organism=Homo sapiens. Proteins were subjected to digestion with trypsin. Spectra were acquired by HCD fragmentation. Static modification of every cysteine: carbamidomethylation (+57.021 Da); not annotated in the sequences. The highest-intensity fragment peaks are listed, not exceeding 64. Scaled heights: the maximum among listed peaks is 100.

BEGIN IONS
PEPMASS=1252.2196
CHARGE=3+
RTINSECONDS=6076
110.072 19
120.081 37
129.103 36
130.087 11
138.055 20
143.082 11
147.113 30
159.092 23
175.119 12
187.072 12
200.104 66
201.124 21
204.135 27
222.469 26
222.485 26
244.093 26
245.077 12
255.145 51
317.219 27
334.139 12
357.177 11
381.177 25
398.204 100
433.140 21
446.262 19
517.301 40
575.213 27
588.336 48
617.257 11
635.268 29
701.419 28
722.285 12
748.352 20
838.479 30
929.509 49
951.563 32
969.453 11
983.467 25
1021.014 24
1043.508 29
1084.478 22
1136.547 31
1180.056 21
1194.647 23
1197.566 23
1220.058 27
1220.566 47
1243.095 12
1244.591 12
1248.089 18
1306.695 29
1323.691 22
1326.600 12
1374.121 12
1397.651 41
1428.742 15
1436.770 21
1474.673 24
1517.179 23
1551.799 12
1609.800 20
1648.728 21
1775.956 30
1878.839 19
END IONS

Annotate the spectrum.
110.072 Imm-H; 120.081 Imm-F; 129.103 y1-H2O; 130.087 y1-NH3; 143.082 b2; 147.113 y1; 159.092 Imm-W; 200.104 b3; 204.135 y2; 244.093 int(DQ); 245.077 int(ED); 317.219 y3; 357.177 int(QDL); 433.140 int(GMED); 446.262 y4; 517.301 y5; 575.213 b6; 588.336 y6; 701.419 y7; 722.285 b7; 838.479 y8; 951.563 y9; 1043.508 y18++; 1136.547 y19++; 1180.056 y20++; 1194.647 y11; 1244.591 y21++; 1323.691 y12; 1436.770 y13; 1517.179 y26++; 1551.799 y14

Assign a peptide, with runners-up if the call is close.
AAGMEDFSAEEEESWYDQQDLEQDLHLAAELGK, 0.99

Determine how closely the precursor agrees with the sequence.
Expected m/z 1252.2161; deviation +2.8 ppm.

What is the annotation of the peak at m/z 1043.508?
m/z 1043.508 is identified as y18++, representing the last 18 residues (YDQQDLEQDLHLAAELGK), charge 2+.

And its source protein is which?
Cerebellar degeneration-related protein 2-like (CDR2L, Q86X02), residues 4 to 36.